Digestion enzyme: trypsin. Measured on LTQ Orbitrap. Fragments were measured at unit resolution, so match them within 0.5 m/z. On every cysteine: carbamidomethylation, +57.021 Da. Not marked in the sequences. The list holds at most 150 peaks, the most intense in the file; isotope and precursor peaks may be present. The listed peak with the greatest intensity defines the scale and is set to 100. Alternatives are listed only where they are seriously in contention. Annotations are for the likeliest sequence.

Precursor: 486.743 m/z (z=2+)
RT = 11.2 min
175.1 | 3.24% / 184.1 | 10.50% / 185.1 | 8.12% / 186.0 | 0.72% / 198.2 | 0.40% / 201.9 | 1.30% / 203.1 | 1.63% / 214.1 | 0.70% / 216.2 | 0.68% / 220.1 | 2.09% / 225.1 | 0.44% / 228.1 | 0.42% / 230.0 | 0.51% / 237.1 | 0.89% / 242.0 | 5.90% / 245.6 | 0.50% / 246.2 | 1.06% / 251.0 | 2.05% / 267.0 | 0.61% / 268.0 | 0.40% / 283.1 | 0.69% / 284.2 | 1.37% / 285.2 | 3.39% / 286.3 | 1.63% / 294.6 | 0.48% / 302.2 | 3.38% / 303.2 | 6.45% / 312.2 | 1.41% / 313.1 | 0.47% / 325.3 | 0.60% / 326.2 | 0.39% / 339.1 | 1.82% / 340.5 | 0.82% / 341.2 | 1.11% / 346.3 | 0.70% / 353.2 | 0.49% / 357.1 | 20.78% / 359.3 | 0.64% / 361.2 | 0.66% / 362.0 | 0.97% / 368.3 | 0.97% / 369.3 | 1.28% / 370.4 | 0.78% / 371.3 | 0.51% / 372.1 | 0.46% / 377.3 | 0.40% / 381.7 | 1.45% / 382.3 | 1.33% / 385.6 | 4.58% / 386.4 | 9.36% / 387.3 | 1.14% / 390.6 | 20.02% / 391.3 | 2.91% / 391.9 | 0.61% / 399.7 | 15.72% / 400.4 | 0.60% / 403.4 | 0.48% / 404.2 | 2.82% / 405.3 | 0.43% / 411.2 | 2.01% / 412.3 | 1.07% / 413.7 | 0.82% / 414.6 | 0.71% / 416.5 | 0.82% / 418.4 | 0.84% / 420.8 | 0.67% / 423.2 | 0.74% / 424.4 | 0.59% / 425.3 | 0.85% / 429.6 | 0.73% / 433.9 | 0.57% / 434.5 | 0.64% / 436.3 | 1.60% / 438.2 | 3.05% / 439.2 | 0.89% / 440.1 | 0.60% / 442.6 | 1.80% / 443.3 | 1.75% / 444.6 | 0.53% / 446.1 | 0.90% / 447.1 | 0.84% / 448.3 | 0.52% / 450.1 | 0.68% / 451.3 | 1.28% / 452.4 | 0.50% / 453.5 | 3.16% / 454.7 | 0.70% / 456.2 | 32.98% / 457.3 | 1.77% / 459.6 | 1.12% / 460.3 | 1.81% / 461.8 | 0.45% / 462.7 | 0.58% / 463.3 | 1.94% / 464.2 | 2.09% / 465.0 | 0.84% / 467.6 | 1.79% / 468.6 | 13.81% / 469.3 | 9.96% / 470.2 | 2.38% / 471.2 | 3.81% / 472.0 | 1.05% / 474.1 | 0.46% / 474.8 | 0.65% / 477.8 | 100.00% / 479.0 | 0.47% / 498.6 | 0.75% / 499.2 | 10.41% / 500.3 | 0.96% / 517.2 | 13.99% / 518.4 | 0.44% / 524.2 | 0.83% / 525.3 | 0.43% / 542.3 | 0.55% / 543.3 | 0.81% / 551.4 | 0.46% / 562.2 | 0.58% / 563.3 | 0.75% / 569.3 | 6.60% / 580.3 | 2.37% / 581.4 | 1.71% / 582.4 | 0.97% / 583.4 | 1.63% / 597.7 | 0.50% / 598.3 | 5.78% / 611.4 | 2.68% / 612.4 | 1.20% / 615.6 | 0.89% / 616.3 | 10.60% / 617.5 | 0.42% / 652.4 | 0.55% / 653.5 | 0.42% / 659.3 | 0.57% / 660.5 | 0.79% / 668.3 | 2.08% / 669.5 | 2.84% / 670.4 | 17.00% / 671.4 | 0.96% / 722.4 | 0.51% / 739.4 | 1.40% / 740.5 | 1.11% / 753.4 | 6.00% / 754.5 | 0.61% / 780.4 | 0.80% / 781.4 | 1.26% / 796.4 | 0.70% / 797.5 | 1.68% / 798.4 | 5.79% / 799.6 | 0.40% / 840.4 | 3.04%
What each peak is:
ion	m/z
b2	175.1
y2	220.1
b3-18	285.2
b3	303.2
y3	357.1
y7-18^2+	390.6
y7^2+	399.7
precursor-18^2+	477.8
b6-18	598.3
b6	616.3
y6	670.4
y6 iso1	671.4
b7	753.4
b7 iso1	754.5
y7	798.4
b8	840.4
Likeliest peptide: SSQSLLHSN (0.50); SSQSILHSN (0.50)
Leucine and isoleucine cannot be told apart here.
Neutral mass: 971.471 Da